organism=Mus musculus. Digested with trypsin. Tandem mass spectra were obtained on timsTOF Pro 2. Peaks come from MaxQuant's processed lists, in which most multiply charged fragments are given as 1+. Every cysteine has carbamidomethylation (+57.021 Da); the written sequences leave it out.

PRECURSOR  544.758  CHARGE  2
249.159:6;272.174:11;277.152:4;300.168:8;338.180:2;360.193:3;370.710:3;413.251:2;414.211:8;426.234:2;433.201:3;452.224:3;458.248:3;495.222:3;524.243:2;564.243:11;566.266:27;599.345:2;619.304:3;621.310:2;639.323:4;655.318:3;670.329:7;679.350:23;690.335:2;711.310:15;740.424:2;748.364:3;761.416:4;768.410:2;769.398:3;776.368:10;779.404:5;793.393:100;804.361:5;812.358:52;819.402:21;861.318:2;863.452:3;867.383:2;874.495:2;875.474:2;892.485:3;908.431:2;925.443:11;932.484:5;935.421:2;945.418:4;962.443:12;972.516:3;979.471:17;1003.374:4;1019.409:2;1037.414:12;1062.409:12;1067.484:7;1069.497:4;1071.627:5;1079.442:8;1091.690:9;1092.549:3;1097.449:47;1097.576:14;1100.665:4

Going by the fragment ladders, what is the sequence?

From precursor m/z 544.758 and charge 2+, the neutral mass comes to 1087.501 Da.

y series, read from the C-terminus, starting from water plus a proton (19.018):
y? 433.201: +414.183 = a stretch that the mass alone does not identify
y? 564.243: +131.042 = M
y? 711.310: +147.067 = F
y? 812.358: +101.048 = T
y? 925.443: +113.085 = L/I
How far from the last y ion to MH+? 163.07 = Y

The steps fix YLTFM(414.183 Da), where a mass stands for residues that they leave open. Each L may be isoleucine.

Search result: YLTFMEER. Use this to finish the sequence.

EER weighs 414.186, for the gap of 414.183.
Total: 1087.501 Da calculated, 1087.501 Da from the precursor.

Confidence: confident
Peak assignments: 812.358 y_6; 711.310 y_5; 925.443 y_7; 564.243 y_4; 249.159 a_2; 277.152 b_2; 433.201 y_3; 360.193 b_3-H2O